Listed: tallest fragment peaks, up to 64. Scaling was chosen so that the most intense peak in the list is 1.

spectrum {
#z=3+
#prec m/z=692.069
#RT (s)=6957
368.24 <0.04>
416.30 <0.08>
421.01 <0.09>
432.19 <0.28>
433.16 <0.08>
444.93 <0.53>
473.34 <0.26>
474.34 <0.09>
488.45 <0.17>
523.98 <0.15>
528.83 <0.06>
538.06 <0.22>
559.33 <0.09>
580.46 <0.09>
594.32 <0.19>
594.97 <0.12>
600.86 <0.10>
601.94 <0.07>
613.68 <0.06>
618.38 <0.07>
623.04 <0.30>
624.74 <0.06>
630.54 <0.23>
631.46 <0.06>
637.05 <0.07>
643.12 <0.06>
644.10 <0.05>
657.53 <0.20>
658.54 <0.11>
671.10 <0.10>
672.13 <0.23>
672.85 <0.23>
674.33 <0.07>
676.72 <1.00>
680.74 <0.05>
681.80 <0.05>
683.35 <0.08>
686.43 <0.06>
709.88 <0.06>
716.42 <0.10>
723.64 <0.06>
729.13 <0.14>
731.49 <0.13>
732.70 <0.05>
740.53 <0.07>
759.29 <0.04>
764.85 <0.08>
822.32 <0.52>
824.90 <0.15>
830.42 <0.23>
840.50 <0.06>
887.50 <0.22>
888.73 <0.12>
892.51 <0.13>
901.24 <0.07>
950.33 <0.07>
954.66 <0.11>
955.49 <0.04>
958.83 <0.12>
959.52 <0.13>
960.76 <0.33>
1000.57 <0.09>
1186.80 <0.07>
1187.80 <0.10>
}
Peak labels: y(4) 432.19, y(6) +AD 618.38, y(7) +L 731.49, y(8) +V 830.42, y(10) +LG 1000.57, y(12) +SV 1186.80, b(2) +[TMT6plex]-AD 416.30, b(5)^2+ +K[TMT6plex]DS 488.45, b(6)^2+ +V 538.06, b(7) +L 1187.80, b(8)^2+ +G 623.04, b(9)^2+ +V 672.85, b(10)^2+ +L 729.13, b(12)^2+ +AD 822.32, b(14)^2+ +SA 901.24, b(7)^2+ or y(12)^2+ 594.32, y(9) or y(15)^2+ 887.50, y(4) M+1 433.16
Candidates, best first:
  [TMT6plex]-ADK[TMT6plex]DSVLGVLADSAVR | very strong, 99%
Matched intensity: 35%; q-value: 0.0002; From protein: RING-type domain-containing protein (PAPYR_4544, A0ABQ8UJU8); Organism: Paratrimastix pyriformis

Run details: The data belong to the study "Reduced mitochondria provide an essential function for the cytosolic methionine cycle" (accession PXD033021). The origin of the sample is Paratrimastix pyriformis. Sample conditions: material: cells; tmt channels: differential centrifugation subcellular fractions (LOPIT). Digestion of the proteins employed trypsin. The fragmentation method was CID, and the measurements were made on Orbitrap Fusion. Fragment m/z values are accurate only to about 0.5.